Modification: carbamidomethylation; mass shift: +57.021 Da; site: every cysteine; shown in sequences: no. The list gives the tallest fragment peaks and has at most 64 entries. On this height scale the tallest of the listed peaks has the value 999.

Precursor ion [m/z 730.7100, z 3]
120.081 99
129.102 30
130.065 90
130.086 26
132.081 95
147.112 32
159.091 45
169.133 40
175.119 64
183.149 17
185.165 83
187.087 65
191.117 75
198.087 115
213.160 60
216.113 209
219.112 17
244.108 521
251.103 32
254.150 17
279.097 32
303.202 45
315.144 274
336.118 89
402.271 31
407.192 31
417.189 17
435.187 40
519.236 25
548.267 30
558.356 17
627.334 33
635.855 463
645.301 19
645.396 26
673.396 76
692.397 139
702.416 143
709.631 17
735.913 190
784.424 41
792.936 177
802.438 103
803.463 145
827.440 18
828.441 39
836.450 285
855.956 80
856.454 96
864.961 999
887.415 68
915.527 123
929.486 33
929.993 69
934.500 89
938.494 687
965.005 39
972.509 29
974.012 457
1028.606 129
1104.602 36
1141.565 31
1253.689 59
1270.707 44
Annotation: 175.12 is y1 +R | 1270.71 is y13 | 635.86 is y13++ | 692.40 is y14++ +L | 735.91 is y15++ +S | 792.94 is y16++ +N | 836.45 is y17++ +S | 864.96 is y18++ +G | 938.49 is y19++ +F | 974.01 is y20++ +A | 244.11 is b2 +GW | 315.14 is b3 +A | 519.24 is b5 +FG | 972.51 is y10-NH3 | 784.42 is y16-NH3++ | 827.44 is y17-H2O++ | 855.96 is y18-H2O++ | 856.45 is y18-NH3++ | 929.49 is y19-H2O++ | 965.01 is y20-H2O++ | 216.11 is a2 | 191.12 is internal-AF-CO | 219.11 is internal-AF | 120.08 is imm F | 159.09 is imm W | 929.99 is y19-H2O++ isotope
Top candidate: GWAFGSNSLPIAGSVGMGVARR (prob. 0.90)
Elemental formula: C96H152N30O27S | Calculated monoisotopic mass: 2189.1164 Da | Share of listed intensity explained: 70% | Bond coverage: 9 of 21 | From protein: Protein Smaug homolog 2 (SAMD4B, Q5PRF9) | Measured neutral mass: 2189.108 Da | Order taken from the database: G1-W2, P10-R21

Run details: The biological source of the sample is Homo sapiens. Digestion enzyme: trypsin. Fragmented using HCD.